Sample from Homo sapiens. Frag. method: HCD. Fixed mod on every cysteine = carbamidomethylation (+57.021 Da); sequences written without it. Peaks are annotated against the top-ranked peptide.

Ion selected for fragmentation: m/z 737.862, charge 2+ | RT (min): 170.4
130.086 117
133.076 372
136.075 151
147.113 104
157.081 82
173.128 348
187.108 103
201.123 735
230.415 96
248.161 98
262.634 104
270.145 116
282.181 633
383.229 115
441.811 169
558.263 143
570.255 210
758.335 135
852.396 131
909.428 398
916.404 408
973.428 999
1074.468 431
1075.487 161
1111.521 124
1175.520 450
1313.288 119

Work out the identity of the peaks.
y1-NH3	130.086
immonium Y	136.075
y1	147.113
a2	173.128
int. SV	187.108
b2	201.123
y2	248.161
b3-H2O	282.181
b4-H2O	383.229
y4	558.263
y6	758.335
y9-CH4SO	909.428
y8	916.404
y9	973.428
y10	1074.468
y11-CH4SO	1111.521
y11	1175.520

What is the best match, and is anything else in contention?
* LSVTTGGTAEM(ox)YTK | very high

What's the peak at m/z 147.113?
Assignment for m/z 147.113: y1, i.e. the last residue (K), charge 1+.

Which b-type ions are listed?
b2.

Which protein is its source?
Ribosyldihydronicotinamide dehydrogenase [quinone] (NQO2, P16083), residues 145 to 158.

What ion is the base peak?
The ion y9 gives the peak at m/z 973.428; it corresponds to the last 9 residues (GGTAEMYTK), charge 1+.